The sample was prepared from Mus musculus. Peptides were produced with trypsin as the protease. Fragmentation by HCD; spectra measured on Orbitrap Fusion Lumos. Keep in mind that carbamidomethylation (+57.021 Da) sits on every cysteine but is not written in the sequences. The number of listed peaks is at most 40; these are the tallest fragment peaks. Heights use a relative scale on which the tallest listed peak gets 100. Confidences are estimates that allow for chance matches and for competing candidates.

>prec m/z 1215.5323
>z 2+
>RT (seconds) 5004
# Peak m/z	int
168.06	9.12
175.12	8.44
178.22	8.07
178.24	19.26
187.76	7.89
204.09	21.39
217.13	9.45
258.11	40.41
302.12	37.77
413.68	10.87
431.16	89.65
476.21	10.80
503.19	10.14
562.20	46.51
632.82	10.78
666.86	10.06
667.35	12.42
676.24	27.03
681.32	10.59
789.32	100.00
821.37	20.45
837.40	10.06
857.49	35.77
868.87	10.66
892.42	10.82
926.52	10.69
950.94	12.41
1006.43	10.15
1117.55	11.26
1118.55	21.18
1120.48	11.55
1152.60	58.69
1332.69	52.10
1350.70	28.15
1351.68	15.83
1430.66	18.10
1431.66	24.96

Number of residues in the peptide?
It contains 19 residues.

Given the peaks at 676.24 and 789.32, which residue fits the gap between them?
The match is leucine or isoleucine (L/I): gap 113.08, residue mass 113.08.

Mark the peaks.
857.49	y7
821.37	y13 2+
302.12	b2
431.16	b3
562.20	b4
676.24	b5
789.32	b6
1152.60	y10-H3PO4
1430.66	y12-H3PO4
1120.48	y18-NH3 2+
258.11	internal QE
503.19	internal QEMN
1431.66	y12-H3PO4 isotope

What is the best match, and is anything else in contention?
[Acetyl]-MQEMNLLPT[Phospho]PES[Phospho]PVTRQEK
Confidence in the match: firm, 99%
Other contenders: nothing close

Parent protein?
26S proteasome regulatory subunit 6A (Psmc3, O88685), residues 1 to 19.

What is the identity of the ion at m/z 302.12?
The identity of the m/z 302.12 peak is b2: the first 2 residues (MQ), charge 1+.

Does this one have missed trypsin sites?
missed=1; after R16.

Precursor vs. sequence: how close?
The expected m/z is 1215.5277, making the error +3.8 ppm.